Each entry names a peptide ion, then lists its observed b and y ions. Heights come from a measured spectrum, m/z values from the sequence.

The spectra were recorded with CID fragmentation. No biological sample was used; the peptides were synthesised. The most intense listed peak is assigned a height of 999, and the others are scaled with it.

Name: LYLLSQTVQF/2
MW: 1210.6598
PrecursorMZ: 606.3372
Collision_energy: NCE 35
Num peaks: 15
277.155 260 b2
294.145 500 y2
390.239 350 b3
393.213 100 y3
494.261 859 y4
503.323 799 b4
590.355 280 b5
622.320 250 y5
709.352 999 y6
718.413 849 b6
819.461 220 b7
822.436 200 y7
918.529 779 b8
935.520 30 y8
1046.588 809 b9

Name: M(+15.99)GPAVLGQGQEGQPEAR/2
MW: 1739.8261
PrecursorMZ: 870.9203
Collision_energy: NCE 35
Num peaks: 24
246.156 30 y2
373.154 30 b4
472.251 679 y4
585.307 140 b6
600.310 50 y5
642.328 20 b7
657.331 170 y6
684.847 10 y13^2+
768.892 230 y15^2+
770.387 80 b8
786.374 110 y7
797.403 20 y16^2+
827.408 20 b9
914.433 60 y8
955.467 50 b10
971.454 300 y9
1084.509 70 b11
1099.513 90 y10
1141.531 20 b12
1156.534 689 y11
1269.618 999 y12
1368.687 80 y13
1495.685 50 b15
1566.722 40 b16

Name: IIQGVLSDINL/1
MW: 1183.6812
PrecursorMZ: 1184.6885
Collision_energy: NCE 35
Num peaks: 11
355.234 20 b3
511.324 140 b5
624.408 240 b6
674.372 70 y6
711.440 80 b7
773.440 30 y7
826.467 529 b8
830.462 60 y8
939.551 999 b9
958.520 130 y9
1053.594 370 b10

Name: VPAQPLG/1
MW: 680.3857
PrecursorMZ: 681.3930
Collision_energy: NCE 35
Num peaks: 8
197.128 10 b2
268.166 30 b3
286.176 190 y3
396.224 999 b4
414.235 50 y4
493.277 50 b5
582.325 160 y6
606.361 310 b6